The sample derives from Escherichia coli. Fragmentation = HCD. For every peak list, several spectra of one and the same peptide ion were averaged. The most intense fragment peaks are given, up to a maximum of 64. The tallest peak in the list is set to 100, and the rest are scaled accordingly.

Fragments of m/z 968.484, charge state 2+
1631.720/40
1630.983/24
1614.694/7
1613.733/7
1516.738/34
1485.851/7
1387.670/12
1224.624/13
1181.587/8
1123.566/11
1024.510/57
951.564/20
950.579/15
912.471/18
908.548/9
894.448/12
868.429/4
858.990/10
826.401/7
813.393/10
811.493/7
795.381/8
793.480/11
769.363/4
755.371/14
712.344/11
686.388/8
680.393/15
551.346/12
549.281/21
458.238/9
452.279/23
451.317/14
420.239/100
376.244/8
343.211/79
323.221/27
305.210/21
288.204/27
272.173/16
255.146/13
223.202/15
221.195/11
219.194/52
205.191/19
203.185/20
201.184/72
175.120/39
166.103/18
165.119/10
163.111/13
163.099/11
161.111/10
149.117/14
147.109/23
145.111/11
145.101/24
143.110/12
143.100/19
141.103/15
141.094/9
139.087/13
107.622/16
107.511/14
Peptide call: (itraq8)-N(deam)EYTVPTAPAEDAPR
Match confidence: secure
Explained intensity: 42%; Order taken from the database: P6-T7, P9-E11
Peaks accounted for:
1631.720/40 ?
1630.983/24 ?
1614.694/7 ?
1613.733/7 ?
1516.738/34 y14
1485.851/7 ?
1387.670/12 y13
1224.624/13 y12
1181.587/8 b8
1123.566/11 y11
1024.510/57 y10
951.564/20 ?
950.579/15 ?
912.471/18 b5
908.548/9 ?
894.448/12 b5-18
868.429/4 ?
858.990/10 ?
826.401/7 y8
813.393/10 b4
811.493/7 ?
795.381/8 b4-18
793.480/11 ?
769.363/4 ?
755.371/14 y7
712.344/11 b3
686.388/8 ?
680.393/15 ?
551.346/12 ?
549.281/21 b2
458.238/9 y4
452.279/23 ?
451.317/14 ?
420.239/100 b1
376.244/8 ?
343.211/79 y3
323.221/27 ?
305.210/21 intact tag
288.204/27 ?
272.173/16 y2
255.146/13 y2-17
223.202/15 ?
221.195/11 ?
219.194/52 ?
205.191/19 ?
203.185/20 ?
201.184/72 ?
175.120/39 y1
166.103/18 ?
165.119/10 ?
163.111/13 ?
163.099/11 ?
161.111/10 ?
149.117/14 ?
147.109/23 ?
145.111/11 ?
145.101/24 ?
143.110/12 ?
143.100/19 ?
141.103/15 ?
141.094/9 ?
139.087/13 ?
107.622/16 ?
107.511/14 ?